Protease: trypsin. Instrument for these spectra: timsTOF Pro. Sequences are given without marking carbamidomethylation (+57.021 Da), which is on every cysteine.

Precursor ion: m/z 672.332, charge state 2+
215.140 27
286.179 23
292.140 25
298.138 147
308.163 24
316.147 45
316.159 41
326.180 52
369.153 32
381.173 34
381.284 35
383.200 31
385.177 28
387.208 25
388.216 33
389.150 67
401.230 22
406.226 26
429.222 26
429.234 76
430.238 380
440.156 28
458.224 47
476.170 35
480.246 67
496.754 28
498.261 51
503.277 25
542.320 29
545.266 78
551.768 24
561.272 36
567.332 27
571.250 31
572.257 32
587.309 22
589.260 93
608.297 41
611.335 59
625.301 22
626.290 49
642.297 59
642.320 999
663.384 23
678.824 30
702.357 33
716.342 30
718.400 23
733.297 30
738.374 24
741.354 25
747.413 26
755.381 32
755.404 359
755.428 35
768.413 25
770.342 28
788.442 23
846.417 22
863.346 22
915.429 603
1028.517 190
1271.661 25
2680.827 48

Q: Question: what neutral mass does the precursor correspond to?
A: 1342.649 Da, found by subtracting 1.00728 from the m/z and multiplying the difference by 2.

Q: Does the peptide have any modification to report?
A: Nope.

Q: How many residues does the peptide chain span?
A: Residue count: 12.

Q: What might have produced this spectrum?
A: {"DSLLCLPDSPAR": "99%"}

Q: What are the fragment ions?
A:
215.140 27 ?
286.179 23 ?
292.140 25 ?
298.138 147 b3-H2O
308.163 24 ?
316.147 45 b3
316.159 41 ?
326.180 52 y3-NH3
369.153 32 ?
381.173 34 ?
381.284 35 ?
383.200 31 ?
385.177 28 ?
387.208 25 internal-LLC
388.216 33 ?
389.150 67 ?
401.230 22 ?
406.226 26 ?
429.222 26 ?
429.234 76 b4
430.238 380 y4
440.156 28 ?
458.224 47 y8++
476.170 35 ?
480.246 67 ?
496.754 28 ?
498.261 51 ?
503.277 25 ?
542.320 29 ?
545.266 78 y5
551.768 24 ?
561.272 36 a5
567.332 27 ?
571.250 31 b5-H2O
572.257 32 ?
587.309 22 ?
589.260 93 b5
608.297 41 ?
611.335 59 ?
625.301 22 y6-NH3
626.290 49 ?
642.297 59 ?
642.320 999 y6
663.384 23 ?
678.824 30 ?
702.357 33 b6
716.342 30 ?
718.400 23 ?
733.297 30 ?
738.374 24 y7-NH3
741.354 25 ?
747.413 26 ?
755.381 32 ?
755.404 359 y7
755.428 35 ?
768.413 25 ?
770.342 28 ?
788.442 23 ?
846.417 22 ?
863.346 22 ?
915.429 603 y8
1028.517 190 y9
1271.661 25 ?
2680.827 48 ?

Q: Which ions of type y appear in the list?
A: y4, y5, y6, y7, y8 and y9.

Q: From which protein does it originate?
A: Decaprenyl-diphosphate synthase subunit 1 (dps1, O43091), residues 352 to 363.